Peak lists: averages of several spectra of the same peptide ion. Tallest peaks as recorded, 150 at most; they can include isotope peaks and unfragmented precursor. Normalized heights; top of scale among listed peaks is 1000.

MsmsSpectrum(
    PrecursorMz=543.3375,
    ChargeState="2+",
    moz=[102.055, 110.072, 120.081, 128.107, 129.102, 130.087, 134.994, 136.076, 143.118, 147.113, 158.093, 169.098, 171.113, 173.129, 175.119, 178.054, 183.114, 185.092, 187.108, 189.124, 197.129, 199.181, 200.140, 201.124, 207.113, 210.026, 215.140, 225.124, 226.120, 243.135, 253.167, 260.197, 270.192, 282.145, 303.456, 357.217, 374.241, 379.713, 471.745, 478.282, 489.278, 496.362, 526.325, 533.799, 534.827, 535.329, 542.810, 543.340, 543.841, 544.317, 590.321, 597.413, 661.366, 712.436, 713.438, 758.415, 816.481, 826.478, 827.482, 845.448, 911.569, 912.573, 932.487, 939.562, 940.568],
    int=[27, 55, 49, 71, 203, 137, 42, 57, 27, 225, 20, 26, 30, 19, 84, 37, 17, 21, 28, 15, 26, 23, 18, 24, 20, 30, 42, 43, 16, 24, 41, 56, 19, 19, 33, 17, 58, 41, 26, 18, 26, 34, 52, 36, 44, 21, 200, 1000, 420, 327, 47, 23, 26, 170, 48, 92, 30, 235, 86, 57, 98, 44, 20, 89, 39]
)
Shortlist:
1. LRIITDNLK - 0.99
Mods: none
Calculated mass: 1084.6604 Da
Order taken from the database: L1-R2
Interpreted peaks:
147.113,y1
260.197,y2
374.241,y3
590.321,y5
816.481,y7
270.192,b2
496.362,b4
597.413,b5
712.436,b6
826.478,b7
939.562,b8
129.102,y1-H2O
130.087,y1-NH3
357.217,y3-NH3
478.282,y8-NH3^2+
253.167,b2-NH3
911.569,a8
534.827,precursor-NH3^2+
543.340,precursor^2+
197.129,IT-H2O internal
215.140,IT internal
535.329,precursor-NH3^2+ iso1
543.841,precursor^2+ iso1
713.438,b6 iso1
827.482,b7 iso1
912.573,a8 iso1
940.568,b8 iso1

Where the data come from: Organism: Escherichia coli. MS2 fragmentation method: HCD.